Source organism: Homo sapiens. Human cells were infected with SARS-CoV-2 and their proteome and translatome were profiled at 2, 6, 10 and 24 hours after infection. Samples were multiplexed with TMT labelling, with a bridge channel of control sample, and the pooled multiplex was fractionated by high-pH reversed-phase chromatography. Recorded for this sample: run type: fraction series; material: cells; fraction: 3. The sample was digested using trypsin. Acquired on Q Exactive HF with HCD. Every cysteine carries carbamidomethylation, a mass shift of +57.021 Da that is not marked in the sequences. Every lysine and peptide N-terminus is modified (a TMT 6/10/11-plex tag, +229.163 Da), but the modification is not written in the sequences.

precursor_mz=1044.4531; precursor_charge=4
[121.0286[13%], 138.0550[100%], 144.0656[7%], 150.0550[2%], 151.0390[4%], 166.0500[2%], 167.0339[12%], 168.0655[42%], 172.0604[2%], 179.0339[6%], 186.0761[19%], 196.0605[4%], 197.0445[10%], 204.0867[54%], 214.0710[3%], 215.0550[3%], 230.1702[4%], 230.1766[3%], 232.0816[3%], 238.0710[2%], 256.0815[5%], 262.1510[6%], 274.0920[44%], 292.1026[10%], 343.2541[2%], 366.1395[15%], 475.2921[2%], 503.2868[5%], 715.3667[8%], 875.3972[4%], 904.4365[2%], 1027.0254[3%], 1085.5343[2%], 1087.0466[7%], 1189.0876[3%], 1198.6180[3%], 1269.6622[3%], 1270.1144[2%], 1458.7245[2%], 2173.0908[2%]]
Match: unidentified